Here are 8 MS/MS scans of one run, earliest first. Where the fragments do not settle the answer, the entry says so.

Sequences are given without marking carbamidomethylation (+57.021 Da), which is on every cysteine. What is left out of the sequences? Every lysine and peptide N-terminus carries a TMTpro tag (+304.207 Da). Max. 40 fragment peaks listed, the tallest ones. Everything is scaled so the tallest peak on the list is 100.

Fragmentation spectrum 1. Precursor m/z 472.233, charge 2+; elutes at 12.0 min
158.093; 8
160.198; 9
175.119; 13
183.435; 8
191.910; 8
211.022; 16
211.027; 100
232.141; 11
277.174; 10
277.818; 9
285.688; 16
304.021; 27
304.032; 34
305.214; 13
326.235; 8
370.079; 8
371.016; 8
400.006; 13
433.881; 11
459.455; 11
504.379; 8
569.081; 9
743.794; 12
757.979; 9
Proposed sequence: unknown

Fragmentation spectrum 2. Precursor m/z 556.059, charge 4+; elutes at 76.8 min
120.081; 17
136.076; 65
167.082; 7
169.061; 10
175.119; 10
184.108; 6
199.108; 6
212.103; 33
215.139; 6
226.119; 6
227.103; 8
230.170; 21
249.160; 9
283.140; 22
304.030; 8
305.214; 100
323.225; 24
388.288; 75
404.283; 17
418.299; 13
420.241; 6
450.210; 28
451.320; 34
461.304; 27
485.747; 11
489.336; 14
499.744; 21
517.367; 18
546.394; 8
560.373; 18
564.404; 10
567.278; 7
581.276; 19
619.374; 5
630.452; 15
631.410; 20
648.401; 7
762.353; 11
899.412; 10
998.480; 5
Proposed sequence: not identified

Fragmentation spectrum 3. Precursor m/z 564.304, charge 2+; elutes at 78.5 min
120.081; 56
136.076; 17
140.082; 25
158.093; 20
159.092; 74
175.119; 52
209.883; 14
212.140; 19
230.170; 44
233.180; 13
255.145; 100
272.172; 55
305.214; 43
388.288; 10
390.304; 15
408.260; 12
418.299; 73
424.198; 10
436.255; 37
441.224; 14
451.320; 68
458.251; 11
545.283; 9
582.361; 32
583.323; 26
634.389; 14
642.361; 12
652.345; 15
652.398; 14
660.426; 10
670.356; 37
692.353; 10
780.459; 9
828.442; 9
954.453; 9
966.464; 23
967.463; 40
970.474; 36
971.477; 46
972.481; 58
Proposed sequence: unknown

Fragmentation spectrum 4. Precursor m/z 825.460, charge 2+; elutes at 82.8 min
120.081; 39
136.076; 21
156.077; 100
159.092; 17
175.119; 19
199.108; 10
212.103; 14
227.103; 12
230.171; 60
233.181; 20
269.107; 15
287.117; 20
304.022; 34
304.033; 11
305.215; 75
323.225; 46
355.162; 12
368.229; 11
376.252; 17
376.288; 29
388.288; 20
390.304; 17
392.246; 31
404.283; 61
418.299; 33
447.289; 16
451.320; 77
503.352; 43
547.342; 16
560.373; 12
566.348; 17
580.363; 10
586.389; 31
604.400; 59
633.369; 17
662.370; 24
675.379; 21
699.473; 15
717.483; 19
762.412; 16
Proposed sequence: no peptide assigned

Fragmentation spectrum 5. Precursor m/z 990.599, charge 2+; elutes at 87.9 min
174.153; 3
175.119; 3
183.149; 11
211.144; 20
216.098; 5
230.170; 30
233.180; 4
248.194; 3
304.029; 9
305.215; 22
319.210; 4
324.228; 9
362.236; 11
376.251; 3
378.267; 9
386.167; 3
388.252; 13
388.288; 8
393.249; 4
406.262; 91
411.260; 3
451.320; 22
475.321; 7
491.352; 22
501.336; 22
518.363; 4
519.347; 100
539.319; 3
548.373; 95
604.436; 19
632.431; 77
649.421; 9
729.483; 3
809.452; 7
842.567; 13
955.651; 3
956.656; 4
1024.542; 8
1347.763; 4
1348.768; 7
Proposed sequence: no peptide assigned

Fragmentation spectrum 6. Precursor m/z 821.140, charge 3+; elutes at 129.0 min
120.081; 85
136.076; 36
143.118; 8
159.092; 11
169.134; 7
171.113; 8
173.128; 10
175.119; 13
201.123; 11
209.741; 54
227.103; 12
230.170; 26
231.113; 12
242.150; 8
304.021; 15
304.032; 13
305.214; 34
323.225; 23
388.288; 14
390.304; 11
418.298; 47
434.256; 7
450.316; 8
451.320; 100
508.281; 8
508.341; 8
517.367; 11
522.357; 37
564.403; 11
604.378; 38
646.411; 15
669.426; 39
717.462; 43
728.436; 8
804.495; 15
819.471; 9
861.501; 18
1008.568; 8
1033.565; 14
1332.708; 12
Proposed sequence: none found

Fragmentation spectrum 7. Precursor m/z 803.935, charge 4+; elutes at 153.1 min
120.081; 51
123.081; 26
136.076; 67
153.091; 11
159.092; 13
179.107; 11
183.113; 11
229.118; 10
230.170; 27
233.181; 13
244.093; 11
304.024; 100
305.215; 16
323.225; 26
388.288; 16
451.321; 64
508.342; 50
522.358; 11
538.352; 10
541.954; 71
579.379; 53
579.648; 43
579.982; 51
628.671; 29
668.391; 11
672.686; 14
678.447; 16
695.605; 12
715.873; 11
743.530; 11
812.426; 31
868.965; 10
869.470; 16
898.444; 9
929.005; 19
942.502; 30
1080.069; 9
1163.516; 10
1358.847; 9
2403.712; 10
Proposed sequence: no peptide assigned

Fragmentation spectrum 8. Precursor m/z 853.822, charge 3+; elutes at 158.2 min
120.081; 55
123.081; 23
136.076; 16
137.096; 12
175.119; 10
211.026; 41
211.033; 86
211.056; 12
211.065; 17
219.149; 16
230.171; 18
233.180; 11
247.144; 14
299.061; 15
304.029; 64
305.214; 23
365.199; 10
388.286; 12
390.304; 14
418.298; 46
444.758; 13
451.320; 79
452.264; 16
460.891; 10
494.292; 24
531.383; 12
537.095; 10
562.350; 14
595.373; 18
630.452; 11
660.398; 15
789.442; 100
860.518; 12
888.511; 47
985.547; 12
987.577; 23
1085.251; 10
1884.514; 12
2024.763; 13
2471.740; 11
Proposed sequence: unassigned

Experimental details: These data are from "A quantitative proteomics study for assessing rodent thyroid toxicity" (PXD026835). The biological source of the sample is Rattus norvegicus. Experimental condition: strain: Wistar (RjHan:WI), male; material: liver; fraction: 1. Digestion enzyme: trypsin. Fragmentation: HCD; instrument: Q Exactive HF.